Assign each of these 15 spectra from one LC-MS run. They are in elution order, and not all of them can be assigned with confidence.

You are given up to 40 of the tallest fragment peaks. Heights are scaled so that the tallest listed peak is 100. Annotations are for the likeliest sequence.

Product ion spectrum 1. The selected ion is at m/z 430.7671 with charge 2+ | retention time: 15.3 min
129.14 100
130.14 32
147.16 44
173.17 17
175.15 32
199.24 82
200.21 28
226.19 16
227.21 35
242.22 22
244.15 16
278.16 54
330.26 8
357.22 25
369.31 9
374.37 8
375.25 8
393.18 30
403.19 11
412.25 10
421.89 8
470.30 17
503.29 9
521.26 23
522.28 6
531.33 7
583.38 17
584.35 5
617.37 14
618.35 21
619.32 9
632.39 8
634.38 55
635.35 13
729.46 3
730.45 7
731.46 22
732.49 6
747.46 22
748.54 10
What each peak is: 147.16: y(1) +K | 278.16: y(2) +M | 393.18: y(3) +D | 521.26: y(4) +K | 634.38: y(5) +L | 747.46: y(6) +L | 374.37: y(6)++ | 227.21: b(2) +LL | 583.38: b(5) +LKD | 129.14: y(1)-H2O | 375.25: y(3)-H2O | 503.29: y(4)-H2O | 617.37: y(5)-NH3 | 729.46: y(6)-H2O | 730.45: y(6)-NH3 | 199.24: a(2) | 421.89: prec-H2O++ | 522.28: y(4) isotope | 584.35: b(5) isotope | 635.35: y(5) isotope | 748.54: y(6) isotope
ID: LLLKDMK [99%]

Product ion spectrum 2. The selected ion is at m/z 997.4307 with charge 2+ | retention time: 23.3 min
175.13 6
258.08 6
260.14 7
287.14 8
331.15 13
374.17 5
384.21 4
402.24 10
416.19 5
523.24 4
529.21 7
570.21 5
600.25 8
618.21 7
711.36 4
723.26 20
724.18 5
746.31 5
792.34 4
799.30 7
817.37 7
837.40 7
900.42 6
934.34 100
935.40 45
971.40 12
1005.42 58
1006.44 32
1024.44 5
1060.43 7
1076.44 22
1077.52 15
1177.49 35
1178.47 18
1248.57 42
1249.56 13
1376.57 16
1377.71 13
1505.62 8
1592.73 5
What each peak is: 523.24: y(5) | 723.26: y(7) +PC | 837.40: y(8) +N | 934.34: y(9) +P | 1005.42: y(10) +A | 1076.44: y(11) +A | 1177.49: y(12) +T | 1248.57: y(13) +A | 1376.57: y(14) +Q | 1505.62: y(15) +E | 1592.73: y(16) +S | 260.14: b(3) +DSG | 402.24: b(5) +AA | 618.21: b(7) +SE | 746.31: b(8) +Q | 817.37: b(9) +A | 1060.43: b(12) +TAA | 384.21: b(5)-H2O | 600.25: b(7)-H2O | 799.30: b(9)-H2O | 900.42: b(10)-H2O | 971.40: b(11)-H2O | 374.17: a(5) | 331.15: b(4) or y(3)-H2O | 724.18: y(7) isotope | 935.40: y(9) isotope | 1006.44: y(10) isotope | 1077.52: y(11) isotope | 1178.47: y(12) isotope | 1249.56: y(13) isotope | 1377.71: y(14) isotope
ID: DSGAASEQATAAPNPCSSSSR [90%]

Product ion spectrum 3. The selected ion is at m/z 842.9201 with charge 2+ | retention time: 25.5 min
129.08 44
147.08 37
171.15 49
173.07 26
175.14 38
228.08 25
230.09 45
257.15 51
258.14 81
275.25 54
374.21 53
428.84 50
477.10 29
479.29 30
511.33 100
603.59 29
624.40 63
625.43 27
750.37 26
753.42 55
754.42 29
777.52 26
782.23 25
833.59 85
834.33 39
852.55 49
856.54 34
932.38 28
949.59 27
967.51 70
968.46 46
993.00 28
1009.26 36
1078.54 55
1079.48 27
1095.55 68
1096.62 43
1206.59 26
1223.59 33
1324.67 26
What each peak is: 147.08: y(1) +K | 275.25: y(2) +Q | 374.21: y(3) +V | 511.33: y(4) +H | 624.40: y(5) +L | 753.42: y(6) +E | 852.55: y(7) +V | 967.51: y(8) +D | 1095.55: y(9) +Q | 1223.59: y(10) +Q | 1324.67: y(11) +T | 171.15: b(2) +IG | 258.14: b(3) +S | 932.38: b(9) | 129.08: y(1)-H2O | 257.15: y(2)-H2O | 949.59: y(8)-H2O | 1206.59: y(10)-NH3 | 603.59: y(10)-H2O++ | 777.52: y(14)-H2O++ | 230.09: a(3) | 833.59: prec-H2O++ | 625.43: y(5) isotope | 754.42: y(6) isotope | 968.46: y(8) isotope | 1096.62: y(9) isotope
ID: IGSCTQQDVELHVQK [90%]

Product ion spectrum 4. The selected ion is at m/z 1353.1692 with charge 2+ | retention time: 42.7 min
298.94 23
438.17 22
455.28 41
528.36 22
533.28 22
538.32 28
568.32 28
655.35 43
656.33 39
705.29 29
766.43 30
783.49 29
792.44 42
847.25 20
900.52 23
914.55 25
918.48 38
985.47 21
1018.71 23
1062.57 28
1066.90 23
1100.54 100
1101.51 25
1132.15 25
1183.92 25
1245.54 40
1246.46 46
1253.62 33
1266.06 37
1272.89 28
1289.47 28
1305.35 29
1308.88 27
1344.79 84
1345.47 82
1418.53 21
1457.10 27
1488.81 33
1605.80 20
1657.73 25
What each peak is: 455.28: y(4) | 568.32: y(5) +L | 705.29: y(6) +H | 792.44: y(7) +S | 1605.80: y(15) | 1132.15: y(21)++ | 1289.47: y(24)++ +ENA | 655.35: b(6) | 783.49: b(7) +Q | 914.55: b(8) +M | 985.47: b(9) +A | 1100.54: b(10) +D | 438.17: y(4)-NH3 | 538.32: b(5)-H2O | 766.43: b(7)-NH3 | 1253.62: b(12)-H2O | 528.36: a(5) | 1101.51: b(10) isotope
ID: KENALVQMADGNQAQLAMSHLNGHK [90%]

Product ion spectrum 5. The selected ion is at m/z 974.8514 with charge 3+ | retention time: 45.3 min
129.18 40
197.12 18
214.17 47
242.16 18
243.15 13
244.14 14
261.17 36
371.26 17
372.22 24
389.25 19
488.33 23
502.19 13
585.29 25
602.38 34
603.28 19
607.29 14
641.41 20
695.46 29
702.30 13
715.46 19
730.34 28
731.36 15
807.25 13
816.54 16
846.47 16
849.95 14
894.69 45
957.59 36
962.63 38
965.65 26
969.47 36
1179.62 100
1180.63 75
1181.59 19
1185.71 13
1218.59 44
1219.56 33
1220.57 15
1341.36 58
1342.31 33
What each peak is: 641.41: y(5) | 1179.62: y(10) | 715.46: y(12)++ +HI | 1341.36: y(25)++ | 242.16: b(2) +QL | 129.18: y(1)-H2O | 962.63: b(19)-H2O++ | 214.17: a(2) | 807.25: b(16)-H2O++ or b(16)-NH3++ | 894.69: y(25)+++ or b(9) | 1180.63: y(10) isotope
ID: QLPSAGPDKNLVTGDHIPTPQDLPQRK [90%]

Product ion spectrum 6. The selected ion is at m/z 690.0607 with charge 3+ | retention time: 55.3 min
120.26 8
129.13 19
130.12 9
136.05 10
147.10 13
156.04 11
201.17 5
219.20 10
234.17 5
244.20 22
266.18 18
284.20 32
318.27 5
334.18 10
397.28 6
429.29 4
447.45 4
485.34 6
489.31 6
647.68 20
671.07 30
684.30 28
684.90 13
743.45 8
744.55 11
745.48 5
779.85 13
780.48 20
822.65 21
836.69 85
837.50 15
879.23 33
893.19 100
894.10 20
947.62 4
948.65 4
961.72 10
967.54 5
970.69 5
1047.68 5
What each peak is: 147.10: y(1) +K | 284.20: y(2) +H | 397.28: y(3) +I | 743.45: b(7) | 671.07: b(12)++ | 744.55: b(13)++ +F | 779.85: b(14)++ +A | 836.69: b(15)++ +L | 893.19: b(16)++ +I | 961.72: b(17)++ +H | 266.18: y(2)-H2O | 947.62: y(17)-H2O++ | 129.13: a(1) or y(1)-H2O | 684.30: prec-H2O+++ | 120.26: imm(F)
ID: RVTSIADRLNVDFALIHK [90%]

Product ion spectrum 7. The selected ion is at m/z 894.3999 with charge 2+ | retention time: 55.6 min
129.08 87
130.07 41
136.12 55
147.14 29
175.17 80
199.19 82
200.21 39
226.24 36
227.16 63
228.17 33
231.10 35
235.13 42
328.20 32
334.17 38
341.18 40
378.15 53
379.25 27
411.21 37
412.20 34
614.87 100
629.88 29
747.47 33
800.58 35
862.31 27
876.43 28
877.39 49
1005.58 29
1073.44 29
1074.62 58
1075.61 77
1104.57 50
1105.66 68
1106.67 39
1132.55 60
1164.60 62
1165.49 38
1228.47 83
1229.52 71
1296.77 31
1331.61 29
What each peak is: 147.14: y(1) +K | 411.21: y(3) +YT | 1228.47: y(10) | 614.87: y(10)++ | 1331.61: y(11) +C | 227.16: b(2) +LL | 328.20: b(3) +T | 129.08: y(1)-H2O | 199.19: a(2) | 136.12: imm(Y) | 1229.52: y(10) isotope
ID: LLTECPPMM[+15.9949]DTEYTK [55%]; else LLTECPPM[+15.9949]MDTEYTK [35%]
These differ only in where the modification sits.

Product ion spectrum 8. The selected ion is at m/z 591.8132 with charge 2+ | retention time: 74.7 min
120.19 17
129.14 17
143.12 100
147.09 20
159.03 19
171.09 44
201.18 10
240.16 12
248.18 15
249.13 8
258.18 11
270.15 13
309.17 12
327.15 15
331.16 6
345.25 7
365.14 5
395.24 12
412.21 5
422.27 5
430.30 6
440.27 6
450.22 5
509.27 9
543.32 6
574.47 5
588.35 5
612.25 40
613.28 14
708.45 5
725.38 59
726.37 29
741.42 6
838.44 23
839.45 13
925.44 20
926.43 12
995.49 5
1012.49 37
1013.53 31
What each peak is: 147.09: y(1) +K | 248.18: y(2) +T | 395.24: y(3) +F | 509.27: y(4) +N | 612.25: y(5) +C | 725.38: y(6) +L | 838.44: y(7) +L | 925.44: y(8) +S | 1012.49: y(9) +S | 171.09: b(2) +GL | 258.18: b(3) +S | 345.25: b(4) +S | 129.14: y(1)-H2O | 708.45: y(6)-NH3 | 995.49: y(9)-NH3 | 240.16: b(3)-H2O | 327.15: b(4)-H2O | 440.27: b(5)-H2O | 143.12: a(2) | 430.30: a(5) | 543.32: a(6) | 120.19: imm(F) | 613.28: y(5) isotope | 726.37: y(6) isotope | 839.45: y(7) isotope | 926.43: y(8) isotope
ID: GLSSLLCNFTK [90%]

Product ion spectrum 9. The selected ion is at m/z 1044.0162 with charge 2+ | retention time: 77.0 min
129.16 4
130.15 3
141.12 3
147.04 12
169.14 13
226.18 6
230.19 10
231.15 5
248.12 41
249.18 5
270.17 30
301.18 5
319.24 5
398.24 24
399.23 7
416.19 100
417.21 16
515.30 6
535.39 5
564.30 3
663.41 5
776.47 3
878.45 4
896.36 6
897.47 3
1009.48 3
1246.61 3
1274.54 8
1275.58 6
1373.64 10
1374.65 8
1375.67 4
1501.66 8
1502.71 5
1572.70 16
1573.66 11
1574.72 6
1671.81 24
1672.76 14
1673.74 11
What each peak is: 147.04: y(1) +Q | 248.12: y(2) +T | 319.24: y(3) +A | 416.19: y(4) +P | 515.30: y(5) +V | 896.36: b(8) | 1009.48: b(9) +L | 1274.54: b(11) +QH | 1373.64: b(12) +V | 1501.66: b(13) +Q | 1572.70: b(14) +A | 1671.81: b(15) +V | 129.16: y(1)-H2O | 230.19: y(2)-H2O | 301.18: y(3)-H2O | 398.24: y(4)-H2O | 141.12: b(2)-H2O | 878.45: b(8)-H2O | 1246.61: a(11) | 417.21: y(4) isotope | 897.47: b(8) isotope | 1275.58: b(11) isotope | 1374.65: b(12) isotope | 1502.71: b(13) isotope | 1573.66: b(14) isotope | 1672.76: b(15) isotope
ID: SATYCEQLLQHVQAVPATQ [90%]

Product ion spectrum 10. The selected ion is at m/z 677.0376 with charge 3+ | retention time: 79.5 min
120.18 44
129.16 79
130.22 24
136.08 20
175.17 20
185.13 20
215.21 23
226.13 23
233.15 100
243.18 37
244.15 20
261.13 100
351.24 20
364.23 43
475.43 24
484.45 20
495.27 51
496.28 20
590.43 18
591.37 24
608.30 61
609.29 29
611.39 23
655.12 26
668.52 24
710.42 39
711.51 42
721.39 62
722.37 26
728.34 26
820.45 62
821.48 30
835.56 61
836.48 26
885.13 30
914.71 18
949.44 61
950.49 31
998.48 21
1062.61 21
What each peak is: 364.23: y(3) +CNK | 495.27: y(4) +M | 608.30: y(5) +L | 721.39: y(6) +L | 820.45: y(7) +V | 949.44: y(8) +E | 1062.61: y(9) +L | 835.56: y(14)++ | 611.39: b(5) | 710.42: b(6) +V | 484.45: b(8)++ +KE | 655.12: b(11)++ +LEV | 711.51: b(12)++ +L | 129.16: y(1)-H2O | 233.15: a(2) | 243.18: y(2)-H2O or b(2)-H2O | 261.13: y(2) or b(2) | 475.43: y(8)++ or b(8)-H2O++ | 885.13: y(15)++ or b(15)++ | 120.18: imm(F) | 496.28: y(4) isotope | 609.29: y(5) isotope | 722.37: y(6) isotope | 950.49: y(8) isotope
ID: FLVHNVKELEVLLMCNK [90%]

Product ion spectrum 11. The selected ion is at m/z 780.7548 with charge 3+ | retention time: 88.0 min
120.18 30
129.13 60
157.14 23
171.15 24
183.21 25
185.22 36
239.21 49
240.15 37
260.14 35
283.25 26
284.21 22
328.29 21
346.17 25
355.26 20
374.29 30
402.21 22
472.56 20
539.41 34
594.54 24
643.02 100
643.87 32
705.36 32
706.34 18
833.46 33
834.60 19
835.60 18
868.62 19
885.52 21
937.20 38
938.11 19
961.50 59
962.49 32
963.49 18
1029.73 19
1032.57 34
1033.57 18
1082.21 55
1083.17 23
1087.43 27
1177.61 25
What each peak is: 374.29: y(3) +KAR | 705.36: y(6) +CID | 833.46: y(7) +Q | 961.50: y(8) +Q | 1032.57: y(9) +A | 868.62: y(15)++ | 937.20: y(16)++ +H | 171.15: b(2) +AV | 355.26: b(4) +LA | 157.14: y(1)-H2O | 1177.61: b(11)-H2O | 120.18: imm(F) | 706.34: y(6) isotope | 834.60: y(7) isotope | 962.49: y(8) isotope | 1033.57: y(9) isotope
ID: AVLALHQDLFSLAQQCIDKAR [90%]

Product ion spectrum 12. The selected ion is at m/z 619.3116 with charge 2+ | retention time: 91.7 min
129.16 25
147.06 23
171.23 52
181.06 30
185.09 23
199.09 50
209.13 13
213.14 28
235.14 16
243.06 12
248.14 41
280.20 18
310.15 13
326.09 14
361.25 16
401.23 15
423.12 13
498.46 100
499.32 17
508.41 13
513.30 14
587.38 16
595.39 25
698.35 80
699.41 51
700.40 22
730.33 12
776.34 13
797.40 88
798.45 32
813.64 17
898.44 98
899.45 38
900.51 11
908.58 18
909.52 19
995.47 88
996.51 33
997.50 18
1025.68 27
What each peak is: 147.06: y(1) +K | 248.14: y(2) +T | 361.25: y(3) +L | 508.41: y(4) +F | 595.39: y(5) +S | 698.35: y(6) +C | 797.40: y(7) +V | 898.44: y(8) +T | 995.47: y(9) +P | 498.46: y(9)++ | 243.06: b(2) +[+42.0106]-AE | 730.33: b(7) | 129.16: y(1)-H2O | 423.12: b(4)-H2O | 798.45: y(7) isotope | 899.45: y(8) isotope | 996.51: y(9) isotope
ID: [+42.0106]-AEPTVCSFLTK [90%]

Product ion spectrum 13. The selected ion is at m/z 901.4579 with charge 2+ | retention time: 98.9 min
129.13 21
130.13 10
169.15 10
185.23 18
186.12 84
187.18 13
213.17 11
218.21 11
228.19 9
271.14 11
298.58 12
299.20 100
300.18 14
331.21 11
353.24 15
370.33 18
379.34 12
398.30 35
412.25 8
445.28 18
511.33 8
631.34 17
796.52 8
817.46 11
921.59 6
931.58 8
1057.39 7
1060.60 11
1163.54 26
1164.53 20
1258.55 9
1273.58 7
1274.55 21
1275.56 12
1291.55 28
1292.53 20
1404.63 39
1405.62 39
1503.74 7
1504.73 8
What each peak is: 218.21: y(2) +AK | 331.21: y(3) +L | 445.28: y(4) +N | 631.34: y(5) +W | 817.46: y(6) +W | 931.58: y(7) +N | 1060.60: y(8) +E | 1163.54: y(9) +C | 1291.55: y(10) +Q | 1404.63: y(11) +I | 1503.74: y(12) +V | 186.12: b(2) +AN | 299.20: b(3) +L | 398.30: b(4) +V | 511.33: b(5) +I | 129.13: y(1)-H2O | 1273.58: y(10)-H2O | 1274.55: y(10)-NH3 | 169.15: b(2)-NH3 | 271.14: a(3) | 370.33: a(4) | 1164.53: y(9) isotope | 1275.56: y(10)-NH3 isotope | 1292.53: y(10) isotope | 1405.62: y(11) isotope
ID: ANLVIQCENWWNLAK [90%]

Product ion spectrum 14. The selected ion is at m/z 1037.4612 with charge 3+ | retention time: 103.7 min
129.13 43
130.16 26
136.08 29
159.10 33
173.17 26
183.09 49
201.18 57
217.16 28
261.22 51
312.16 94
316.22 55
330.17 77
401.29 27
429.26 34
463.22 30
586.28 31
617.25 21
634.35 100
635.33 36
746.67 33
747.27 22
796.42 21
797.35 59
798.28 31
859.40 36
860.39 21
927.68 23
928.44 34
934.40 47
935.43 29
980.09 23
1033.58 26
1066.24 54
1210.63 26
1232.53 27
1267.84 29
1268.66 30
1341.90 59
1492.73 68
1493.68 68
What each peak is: 261.22: y(2) +NK | 634.35: y(5) +PFE | 797.35: y(6) +Y | 934.40: y(7) +H | 1033.58: y(8) +V | 1232.53: y(10) +AQ | 1492.73: y(12) +PY | 747.27: y(12)++ | 1066.24: y(18)++ | 1210.63: y(20)++ +CW | 1267.84: y(21)++ +D | 1341.90: y(22)++ +F | 201.18: b(2) +IS | 330.17: b(3) +E | 429.26: b(4) +V | 129.13: y(1)-H2O | 183.09: b(2)-H2O | 312.16: b(3)-H2O | 173.17: a(2) | 401.29: a(4) | 617.25: y(5)-NH3 or y(10)++ | 927.68: y(16)++ or y(23)+++ | 136.08: imm(Y) | 159.10: imm(W) | 635.33: y(5) isotope | 798.28: y(6) isotope | 935.43: y(7) isotope | 1493.68: y(12) isotope
ID: ISEVFDCWFESGSMPYAQVHYPFENK [90%]

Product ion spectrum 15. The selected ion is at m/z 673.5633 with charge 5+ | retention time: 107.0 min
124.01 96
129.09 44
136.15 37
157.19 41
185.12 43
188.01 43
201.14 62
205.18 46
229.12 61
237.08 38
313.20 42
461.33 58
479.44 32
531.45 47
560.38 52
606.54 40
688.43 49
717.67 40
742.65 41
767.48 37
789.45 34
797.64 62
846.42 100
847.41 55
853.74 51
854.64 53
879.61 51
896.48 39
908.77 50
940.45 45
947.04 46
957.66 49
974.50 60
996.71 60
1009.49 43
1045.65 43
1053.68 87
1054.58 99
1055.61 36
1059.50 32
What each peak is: 461.33: y(4) | 560.38: y(5) +V | 688.43: y(6) +Q | 789.45: y(7) +T | 846.42: y(8) +G | 974.50: y(9) +Q | 1045.65: y(10) +A | 853.74: y(16)++ | 957.66: y(18)++ +AH | 229.12: b(2) +ID | 129.09: y(1)-H2O | 201.14: a(2) | 847.41: y(8) isotope
ID: IDLGVHVDGFIANVAHTFVVDVAQGTQVTGRK [90%]

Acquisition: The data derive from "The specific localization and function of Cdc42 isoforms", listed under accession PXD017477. Organism of origin: Homo sapiens. The study asks whether the two splice isoforms of CDC42, the ubiquitous (CDC42u) and the brain isoform (CDC42b), bind different partners. GFP-tagged constitutively active forms of each isoform, and a GFP-only control, were expressed in HEK cells and pulled down with GFP-Trap beads. Co-precipitated proteins were identified by LC-MS/MS with 4 replicates per condition. The proteins were cleaved with trypsin. The instrument in this experiment was Orbitrap Fusion; ions were fragmented by HCD. Low-resolution MS/MS; allow 0.5 m/z on fragment masses.